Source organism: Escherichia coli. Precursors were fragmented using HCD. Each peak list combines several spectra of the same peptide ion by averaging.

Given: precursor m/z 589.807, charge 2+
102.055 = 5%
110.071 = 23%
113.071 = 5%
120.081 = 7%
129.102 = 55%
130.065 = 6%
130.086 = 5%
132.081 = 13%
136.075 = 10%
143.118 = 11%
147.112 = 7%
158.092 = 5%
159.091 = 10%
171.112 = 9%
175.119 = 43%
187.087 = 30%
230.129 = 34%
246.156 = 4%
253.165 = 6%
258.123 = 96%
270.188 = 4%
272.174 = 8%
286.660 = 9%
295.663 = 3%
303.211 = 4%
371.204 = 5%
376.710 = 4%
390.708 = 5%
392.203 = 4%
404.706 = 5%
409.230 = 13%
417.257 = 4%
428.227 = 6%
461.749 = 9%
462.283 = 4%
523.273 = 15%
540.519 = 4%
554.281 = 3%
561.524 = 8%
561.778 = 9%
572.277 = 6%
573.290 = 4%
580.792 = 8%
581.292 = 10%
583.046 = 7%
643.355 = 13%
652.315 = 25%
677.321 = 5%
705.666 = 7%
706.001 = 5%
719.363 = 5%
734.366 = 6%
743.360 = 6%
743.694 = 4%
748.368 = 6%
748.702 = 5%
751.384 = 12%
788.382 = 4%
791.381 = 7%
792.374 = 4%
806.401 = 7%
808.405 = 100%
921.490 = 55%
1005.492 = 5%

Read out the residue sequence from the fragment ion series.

Precursor (2+) at m/z 589.807: neutral mass 1177.599 Da.

Stepping through the y ions from the C-terminus, beginning from water plus a proton (19.018):
y1 175.119: +156.101 = R
y3 409.230: +234.111 = a gap (could be A + Y, or F + S, or H + P, in either order)
y4 523.273: +114.043 = N
y5 652.315: +129.042 = E
y6 751.384: +99.069 = V
y7 808.405: +57.021 = G
y8 921.490: +113.085 = L/I
Remaining mass between the last y ion and MH+: 257.12 = a gap (could be A + W, or E + Q, in either order)

For the b series, read from the N-terminus and start from a proton (1.007):
b2 258.123: +257.116 = a gap (could be A + W, or E + Q, in either order)
b3 371.204: +113.081 = L/I
b4 428.227: +57.023 = G

So far the sequence reads [257.116 Da]LGVEN[234.111 Da]R, with masses in place of the unread parts. I and L are not distinguished.

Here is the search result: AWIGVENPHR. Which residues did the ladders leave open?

257.116 = AW (calculated 257.116)
234.111 = PH (calculated 234.112)
Total: 1177.599 Da calculated, 1177.599 Da from the precursor.

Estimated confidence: confident
Ions assigned:
| m/z | ion |
|---|---|
| 808.405 | y7 |
| 258.123 | b2 |
| 921.490 | y8 |
| 175.119 | y1 |
| 230.129 | a2 |
| 652.315 | y5 |
| 110.071 | Imm-H |
| 523.273 | y4 |
| 409.230 | y3 |
| 751.384 | y6 |
| 143.118 | int IG-CO |
| 581.292 | parent-NH3++ |
| 159.091 | Imm-W |
| 171.112 | int IG |
| 791.381 | y7-NH3 |
| 428.227 | b4 |
| 158.092 | y1-NH3 |
| 102.055 | Imm-E |
| 404.706 | y7++ |
| 371.204 | b3 |
| 792.374 | y7-NH3 isotope |
| 392.203 | y3-NH3 |